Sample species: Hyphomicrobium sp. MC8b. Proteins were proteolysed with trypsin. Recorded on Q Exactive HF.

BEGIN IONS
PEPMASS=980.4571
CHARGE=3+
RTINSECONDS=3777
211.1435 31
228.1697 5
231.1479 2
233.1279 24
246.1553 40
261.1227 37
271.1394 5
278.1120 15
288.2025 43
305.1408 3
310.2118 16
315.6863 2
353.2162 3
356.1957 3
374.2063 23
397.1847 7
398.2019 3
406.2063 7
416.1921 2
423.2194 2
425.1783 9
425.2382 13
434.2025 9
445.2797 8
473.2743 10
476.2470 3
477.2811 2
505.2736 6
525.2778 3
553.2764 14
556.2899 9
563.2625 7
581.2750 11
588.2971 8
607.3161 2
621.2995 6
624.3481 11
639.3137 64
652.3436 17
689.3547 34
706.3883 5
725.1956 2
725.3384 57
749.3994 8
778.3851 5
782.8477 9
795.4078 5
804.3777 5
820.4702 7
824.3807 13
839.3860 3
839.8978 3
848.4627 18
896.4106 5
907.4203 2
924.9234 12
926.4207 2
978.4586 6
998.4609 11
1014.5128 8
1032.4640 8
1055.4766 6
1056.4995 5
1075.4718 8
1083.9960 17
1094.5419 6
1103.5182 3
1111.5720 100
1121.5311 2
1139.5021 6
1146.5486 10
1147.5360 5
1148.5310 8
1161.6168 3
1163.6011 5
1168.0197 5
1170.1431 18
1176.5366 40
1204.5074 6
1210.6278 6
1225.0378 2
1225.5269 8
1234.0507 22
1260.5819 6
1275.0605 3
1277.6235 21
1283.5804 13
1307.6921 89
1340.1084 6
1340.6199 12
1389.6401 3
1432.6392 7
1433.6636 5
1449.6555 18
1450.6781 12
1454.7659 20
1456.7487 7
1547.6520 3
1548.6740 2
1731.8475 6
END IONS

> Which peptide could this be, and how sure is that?
1) YPLVDGQGNFGNIDGDNPAAERYTEAR (99%)

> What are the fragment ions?
211.1435 → internal PL
233.1279 → a2
246.1553 → y2
261.1227 → b2
310.2118 → internal PLV
356.1957 → b3-H2O
374.2063 → b3
398.2019 → y6++
425.2382 → internal PLVD
445.2797 → a4
473.2743 → b4
476.2470 → y4
525.2778 → internal PAAER
588.2971 → b5
621.2995 → y5-H2O
639.3137 → y5
725.3384 → y13++
778.3851 → y6-NH3
782.8477 → y14++
795.4078 → y6
839.3860 → y15++
896.4106 → y16++
907.4203 → y7-NH3
924.9234 → y17++
926.4207 → b9-H2O
978.4586 → y8-NH3
998.4609 → y18++
1055.4766 → y19++
1075.4718 → y20-NH3++
1083.9960 → y20++
1139.5021 → y21-NH3++
1146.5486 → y10-NH3
1148.5310 → b11
1163.6011 → y10
1168.0197 → y22-NH3++
1176.5366 → y22++
1225.0378 → y23-H2O++
1225.5269 → y23-NH3++
1234.0507 → y23++
1260.5819 → y11-NH3
1275.0605 → y24-NH3++
1277.6235 → y11
1283.5804 → y24++
1340.1084 → y25++
1340.6199 → y25++ iso1
1432.6392 → y13-NH3
1449.6555 → y13
1547.6520 → y14-NH3
Probably co-isolated: VKGGYFPVPPIDSAQDIR, 2+, precursor 980.02. Ions: b2 228.1697, y2 288.2025, b5 505.2736, b6 652.3436, y6 689.3547, b7 749.3994, y7 804.3777, b8 848.4627, y9 1014.5128, y10 1111.5720, y12 1307.6921, y13 1454.7659